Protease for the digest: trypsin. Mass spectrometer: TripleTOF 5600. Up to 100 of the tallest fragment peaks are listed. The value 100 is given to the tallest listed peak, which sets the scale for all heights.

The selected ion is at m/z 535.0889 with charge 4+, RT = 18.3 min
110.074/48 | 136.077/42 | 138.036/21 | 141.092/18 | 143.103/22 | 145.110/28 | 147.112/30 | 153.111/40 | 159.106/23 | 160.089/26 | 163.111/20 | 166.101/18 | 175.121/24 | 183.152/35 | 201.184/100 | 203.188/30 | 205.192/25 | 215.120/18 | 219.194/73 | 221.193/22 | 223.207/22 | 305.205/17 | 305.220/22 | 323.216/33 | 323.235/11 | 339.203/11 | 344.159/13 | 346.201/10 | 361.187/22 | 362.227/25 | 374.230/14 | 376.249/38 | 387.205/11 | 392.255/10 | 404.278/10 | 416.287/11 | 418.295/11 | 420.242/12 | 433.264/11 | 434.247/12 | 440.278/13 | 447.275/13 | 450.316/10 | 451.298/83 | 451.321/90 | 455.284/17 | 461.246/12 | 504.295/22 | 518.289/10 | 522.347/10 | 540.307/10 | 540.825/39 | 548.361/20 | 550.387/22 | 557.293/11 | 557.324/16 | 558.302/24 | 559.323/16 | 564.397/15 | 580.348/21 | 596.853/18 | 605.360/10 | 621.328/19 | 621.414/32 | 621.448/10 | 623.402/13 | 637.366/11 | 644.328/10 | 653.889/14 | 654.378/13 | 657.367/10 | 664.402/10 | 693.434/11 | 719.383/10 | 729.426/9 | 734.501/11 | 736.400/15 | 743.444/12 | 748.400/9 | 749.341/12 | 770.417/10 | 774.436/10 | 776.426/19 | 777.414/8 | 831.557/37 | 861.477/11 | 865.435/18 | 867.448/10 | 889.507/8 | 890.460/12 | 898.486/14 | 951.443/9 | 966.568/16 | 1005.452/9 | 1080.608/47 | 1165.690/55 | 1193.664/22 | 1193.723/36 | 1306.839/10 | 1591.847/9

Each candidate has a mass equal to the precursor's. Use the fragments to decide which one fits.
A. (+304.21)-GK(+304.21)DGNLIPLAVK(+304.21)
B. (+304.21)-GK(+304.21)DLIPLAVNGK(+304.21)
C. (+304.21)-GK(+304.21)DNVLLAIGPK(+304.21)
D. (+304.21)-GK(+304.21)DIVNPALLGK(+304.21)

(+304.21)-GK(+304.21)DGNLIPLAVK(+304.21), listed as A. Count the b and y ions that match: 13 for A, 3 for B, 4 for C and 5 for D.

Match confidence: 99%
Matched peaks:
y1+: 451.321
b5+: 1080.608
b5++: 540.825
y5+: 831.557
b6+: 1193.723
y3+: 621.414
b1+: 362.227
y2+: 550.387
b3++: 455.284
b4+: 966.568
b7++: 653.889
b8-H2O++: 693.434
y5++: 416.287
y4+: 734.501